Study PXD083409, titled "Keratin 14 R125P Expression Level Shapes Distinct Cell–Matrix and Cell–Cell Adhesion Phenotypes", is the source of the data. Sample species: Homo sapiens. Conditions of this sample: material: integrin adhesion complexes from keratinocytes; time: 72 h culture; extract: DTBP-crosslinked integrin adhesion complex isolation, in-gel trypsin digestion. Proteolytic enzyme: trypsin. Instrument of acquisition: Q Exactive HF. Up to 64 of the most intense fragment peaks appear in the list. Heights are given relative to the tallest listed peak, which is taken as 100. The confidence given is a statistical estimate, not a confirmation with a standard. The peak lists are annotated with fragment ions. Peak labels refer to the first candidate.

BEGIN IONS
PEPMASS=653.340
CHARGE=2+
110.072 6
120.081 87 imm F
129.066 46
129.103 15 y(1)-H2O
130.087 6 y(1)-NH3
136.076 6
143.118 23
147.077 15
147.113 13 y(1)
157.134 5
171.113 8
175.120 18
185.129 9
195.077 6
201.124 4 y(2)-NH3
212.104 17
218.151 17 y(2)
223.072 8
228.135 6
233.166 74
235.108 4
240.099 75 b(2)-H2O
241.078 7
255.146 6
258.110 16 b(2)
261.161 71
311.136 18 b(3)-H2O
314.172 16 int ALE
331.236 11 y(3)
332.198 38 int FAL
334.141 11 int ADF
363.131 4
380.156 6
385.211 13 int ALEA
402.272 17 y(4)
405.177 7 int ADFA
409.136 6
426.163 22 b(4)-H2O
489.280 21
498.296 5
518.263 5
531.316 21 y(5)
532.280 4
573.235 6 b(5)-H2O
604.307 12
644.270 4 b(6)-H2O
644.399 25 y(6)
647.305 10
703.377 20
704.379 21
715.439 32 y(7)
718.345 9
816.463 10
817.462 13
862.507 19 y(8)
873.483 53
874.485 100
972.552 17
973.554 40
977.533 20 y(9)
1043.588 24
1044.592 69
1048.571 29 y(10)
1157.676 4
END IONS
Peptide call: EQADFALEALAK
Assignment confidence: 50%
Close rivals: EQADFAIEALAK 50%